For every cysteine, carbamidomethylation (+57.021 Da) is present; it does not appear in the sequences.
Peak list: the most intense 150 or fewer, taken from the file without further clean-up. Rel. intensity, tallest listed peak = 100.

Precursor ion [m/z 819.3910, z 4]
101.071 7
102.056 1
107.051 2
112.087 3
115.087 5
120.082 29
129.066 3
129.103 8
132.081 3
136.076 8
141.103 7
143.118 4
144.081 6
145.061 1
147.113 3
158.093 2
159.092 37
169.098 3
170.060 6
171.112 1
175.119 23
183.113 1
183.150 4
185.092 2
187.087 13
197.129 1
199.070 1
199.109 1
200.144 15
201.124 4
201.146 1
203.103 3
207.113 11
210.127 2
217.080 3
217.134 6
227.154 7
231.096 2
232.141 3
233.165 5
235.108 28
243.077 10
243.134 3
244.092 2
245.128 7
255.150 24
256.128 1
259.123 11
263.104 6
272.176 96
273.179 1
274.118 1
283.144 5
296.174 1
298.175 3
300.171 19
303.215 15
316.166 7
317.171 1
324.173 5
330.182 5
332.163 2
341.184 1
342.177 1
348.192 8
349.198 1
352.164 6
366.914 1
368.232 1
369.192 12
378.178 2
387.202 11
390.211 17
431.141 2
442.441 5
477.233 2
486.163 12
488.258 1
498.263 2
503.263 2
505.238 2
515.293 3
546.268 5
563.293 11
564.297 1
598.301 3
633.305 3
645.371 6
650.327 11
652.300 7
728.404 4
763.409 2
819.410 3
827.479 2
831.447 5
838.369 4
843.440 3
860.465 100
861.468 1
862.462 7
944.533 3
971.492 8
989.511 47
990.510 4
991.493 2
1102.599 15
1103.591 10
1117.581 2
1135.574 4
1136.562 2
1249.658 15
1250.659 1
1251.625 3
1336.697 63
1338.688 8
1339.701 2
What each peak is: 175.119 -> y1+, 303.215 -> y2+, 515.293 -> y4+, 728.404 -> y6+, 827.479 -> y7+, 231.096 -> b2+, 158.093 -> y1-NH3+, 498.263 -> y4-NH3+, 203.103 -> a2+, 102.056 -> imm E, 112.087 -> imm R-NH3, 120.082 -> imm F
Rank 1: TEFSEASEFDDLLDGLGSSSASTTVNVPDKR (prob. 0.60); else something unlisted (prob. 0.40)
Observed mass: 3273.535 Da
Likely also present: WISFIEPISPAYGR (2+), giving 232.141 -> y2+, 300.171 -> b2+, 387.202 -> b3+, 563.293 -> y5+, 650.327 -> y6+, 763.409 -> y7+, 860.465 -> y8+, 989.511 -> y9+, 1249.658 -> y11+, 1336.697 -> y12+

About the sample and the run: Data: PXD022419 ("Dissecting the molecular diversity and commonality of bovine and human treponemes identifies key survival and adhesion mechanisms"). The sample: material: cell pellet. Digested with trypsin. Spectra were acquired on Q Exactive.